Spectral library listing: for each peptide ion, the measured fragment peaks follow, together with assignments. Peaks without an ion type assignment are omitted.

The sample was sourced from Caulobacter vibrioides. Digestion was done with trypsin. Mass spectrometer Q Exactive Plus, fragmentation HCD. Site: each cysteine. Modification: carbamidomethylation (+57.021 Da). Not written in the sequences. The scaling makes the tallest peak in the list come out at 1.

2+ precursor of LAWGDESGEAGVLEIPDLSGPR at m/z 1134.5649
159.092; 0.32 (W immonium)
359.132; 0.07 (int WGD)
416.226; 0.04 (y4)
428.232; 0.05 (b4)
488.177; 0.06 (int WGDE)
529.312; 0.30 (y5)
741.390; 1.00 (y7)
854.472; 0.26 (y8)
983.511; 0.25 (y9)
1096.599; 0.54 (y10)
1195.666; 0.14 (y11)
1252.692; 0.41 (y12)
1323.717; 0.22 (y13)
1509.779; 0.22 (y15)
1596.829; 0.20 (y16)
Estimated probability: 99%